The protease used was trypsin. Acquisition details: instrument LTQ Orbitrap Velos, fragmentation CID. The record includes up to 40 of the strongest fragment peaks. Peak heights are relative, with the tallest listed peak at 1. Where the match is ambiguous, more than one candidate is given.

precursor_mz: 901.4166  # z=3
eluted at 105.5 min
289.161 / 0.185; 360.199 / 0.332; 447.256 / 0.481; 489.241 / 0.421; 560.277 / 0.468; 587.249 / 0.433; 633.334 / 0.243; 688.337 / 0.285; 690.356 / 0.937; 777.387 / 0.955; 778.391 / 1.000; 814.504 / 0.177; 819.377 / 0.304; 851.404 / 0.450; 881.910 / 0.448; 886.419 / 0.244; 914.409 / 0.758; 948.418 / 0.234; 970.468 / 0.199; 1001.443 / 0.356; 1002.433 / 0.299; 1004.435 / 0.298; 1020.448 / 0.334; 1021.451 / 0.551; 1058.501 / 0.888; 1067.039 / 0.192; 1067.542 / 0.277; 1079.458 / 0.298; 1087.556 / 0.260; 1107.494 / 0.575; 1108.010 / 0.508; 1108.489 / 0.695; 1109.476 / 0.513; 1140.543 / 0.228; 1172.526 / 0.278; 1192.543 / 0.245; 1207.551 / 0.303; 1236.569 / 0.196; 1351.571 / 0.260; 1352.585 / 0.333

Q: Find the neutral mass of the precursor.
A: The value is 2701.228 Da, the product of (m/z − 1.00728) and 3.

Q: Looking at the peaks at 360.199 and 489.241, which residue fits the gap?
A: Measured gap 129.042 versus residue mass 129.043: a match to glutamate (E).

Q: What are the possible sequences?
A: EFFYPMVSPAGGNILMEMQAEAGGR, 99%

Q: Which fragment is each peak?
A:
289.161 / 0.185 y3; 360.199 / 0.332 y4; 447.256 / 0.481 none; 489.241 / 0.421 y5; 560.277 / 0.468 y6; 587.249 / 0.433 b4; 633.334 / 0.243 none; 688.337 / 0.285 y7; 690.356 / 0.937 none; 777.387 / 0.955 none; 778.391 / 1.000 none; 814.504 / 0.177 none; 819.377 / 0.304 y8; 851.404 / 0.450 y17^2; 881.910 / 0.448 none; 886.419 / 0.244 a7; 914.409 / 0.758 b7; 948.418 / 0.234 y9; 970.468 / 0.199 none; 1001.443 / 0.356 b8; 1002.433 / 0.299 none; 1004.435 / 0.298 none; 1020.448 / 0.334 none; 1021.451 / 0.551 none; 1058.501 / 0.888 y21^2; 1067.039 / 0.192 none; 1067.542 / 0.277 none; 1079.458 / 0.298 y10; 1087.556 / 0.260 none; 1107.494 / 0.575 none; 1108.010 / 0.508 none; 1108.489 / 0.695 none; 1109.476 / 0.513 none; 1140.543 / 0.228 none; 1172.526 / 0.278 none; 1192.543 / 0.245 y11; 1207.551 / 0.303 none; 1236.569 / 0.196 none; 1351.571 / 0.260 none; 1352.585 / 0.333 none

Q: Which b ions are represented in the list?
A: b4, b7 and b8.